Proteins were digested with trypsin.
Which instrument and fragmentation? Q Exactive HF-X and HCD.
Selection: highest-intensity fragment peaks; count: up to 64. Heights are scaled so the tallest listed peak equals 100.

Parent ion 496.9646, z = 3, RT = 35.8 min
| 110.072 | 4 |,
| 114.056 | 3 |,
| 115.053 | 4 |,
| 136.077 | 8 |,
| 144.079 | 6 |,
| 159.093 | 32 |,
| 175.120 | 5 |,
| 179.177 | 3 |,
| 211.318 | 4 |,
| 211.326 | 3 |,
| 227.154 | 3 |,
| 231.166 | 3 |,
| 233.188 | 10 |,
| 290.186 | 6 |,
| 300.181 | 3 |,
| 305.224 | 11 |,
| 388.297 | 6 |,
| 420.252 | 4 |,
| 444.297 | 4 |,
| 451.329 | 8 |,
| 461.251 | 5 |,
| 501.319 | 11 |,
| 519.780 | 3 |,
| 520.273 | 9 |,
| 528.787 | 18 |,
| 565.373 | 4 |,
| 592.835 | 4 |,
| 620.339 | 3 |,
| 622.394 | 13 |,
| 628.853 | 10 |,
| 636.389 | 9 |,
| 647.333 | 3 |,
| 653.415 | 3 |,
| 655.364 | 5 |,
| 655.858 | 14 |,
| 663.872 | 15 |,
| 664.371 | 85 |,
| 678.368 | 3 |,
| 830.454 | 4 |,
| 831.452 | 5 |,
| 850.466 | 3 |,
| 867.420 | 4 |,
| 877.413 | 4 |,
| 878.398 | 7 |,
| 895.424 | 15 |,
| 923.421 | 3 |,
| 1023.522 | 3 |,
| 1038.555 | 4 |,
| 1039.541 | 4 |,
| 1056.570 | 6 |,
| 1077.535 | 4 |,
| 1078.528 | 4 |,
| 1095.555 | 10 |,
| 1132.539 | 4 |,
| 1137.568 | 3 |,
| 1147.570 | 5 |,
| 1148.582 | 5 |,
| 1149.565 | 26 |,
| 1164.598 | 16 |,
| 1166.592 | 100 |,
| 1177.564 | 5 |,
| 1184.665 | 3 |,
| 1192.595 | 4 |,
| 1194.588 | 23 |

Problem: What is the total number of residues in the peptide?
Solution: Its length is 7 residues.

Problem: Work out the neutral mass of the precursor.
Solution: 1487.872 Da, found by subtracting 1.00728 from the m/z and multiplying the difference by 3.

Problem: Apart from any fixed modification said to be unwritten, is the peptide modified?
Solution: Yes, a TMTpro tag on the N-terminus and a TMTpro tag on K7.

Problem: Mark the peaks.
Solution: [(451.329, "y1"), (565.373, "y2"), (622.394, "y3"), (231.166, "b1^2"), (1038.555, "b6"), (519.780, "b6^2"), (501.319, "b2-NH3"), (850.466, "b4-NH3"), (653.415, "a3"), (136.077, "immonium Y"), (159.093, "immonium W")]

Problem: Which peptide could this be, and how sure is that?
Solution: (+304.21)-RGYWGNK(+304.21) - 0.95

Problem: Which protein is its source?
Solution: Small ribosomal subunit protein uS5 (Rps2, P25444), residues 167 to 173.

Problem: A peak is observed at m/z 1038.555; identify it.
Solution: m/z 1038.555 corresponds to b6, i.e. the first 6 residues (RGYWGN), charge 1+.

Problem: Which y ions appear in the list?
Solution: y1, y2 and y3.